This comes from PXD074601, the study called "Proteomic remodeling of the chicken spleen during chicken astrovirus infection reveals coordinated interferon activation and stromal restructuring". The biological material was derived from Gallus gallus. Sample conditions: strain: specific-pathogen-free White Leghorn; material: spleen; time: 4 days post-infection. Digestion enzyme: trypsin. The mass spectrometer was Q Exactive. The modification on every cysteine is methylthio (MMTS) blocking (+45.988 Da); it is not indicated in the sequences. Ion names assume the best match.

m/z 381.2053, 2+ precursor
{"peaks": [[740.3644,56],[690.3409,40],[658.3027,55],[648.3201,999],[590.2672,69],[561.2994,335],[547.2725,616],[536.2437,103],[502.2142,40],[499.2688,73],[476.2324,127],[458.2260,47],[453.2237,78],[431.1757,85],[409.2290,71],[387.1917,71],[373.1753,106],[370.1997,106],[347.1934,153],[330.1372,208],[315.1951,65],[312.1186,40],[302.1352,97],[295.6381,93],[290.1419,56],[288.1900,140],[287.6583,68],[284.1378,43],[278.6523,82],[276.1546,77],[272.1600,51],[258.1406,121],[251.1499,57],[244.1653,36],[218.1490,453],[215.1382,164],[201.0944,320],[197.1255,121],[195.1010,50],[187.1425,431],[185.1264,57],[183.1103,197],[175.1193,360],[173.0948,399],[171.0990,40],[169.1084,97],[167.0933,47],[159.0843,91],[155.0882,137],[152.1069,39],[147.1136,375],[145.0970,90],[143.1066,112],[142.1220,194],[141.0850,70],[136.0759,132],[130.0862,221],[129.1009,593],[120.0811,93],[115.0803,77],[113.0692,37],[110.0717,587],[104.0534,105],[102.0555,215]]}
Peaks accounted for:
ion	m/z
y1	147.1136
y2	218.1490
y3	347.1934
y4	476.2324
y5	547.2725
y6	648.3201
b2	215.1382
y1-18	129.1009
y1-17	130.0862
y4-18	458.2260
b2-18	197.1255
a2	187.1425
internal-TAE	302.1352
internal-TAEE	431.1757
immonium E	102.0555
Best hit: ITAEEAK
Confidence: confident, 99%
Monoisotopic mass: 760.3967 Da
Mass error: -0.8 ppm
Explained intensity: 45%
Bonds covered: 6 of 6
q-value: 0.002
Measured neutral mass: 760.396 Da
Residues the ladder does not order: none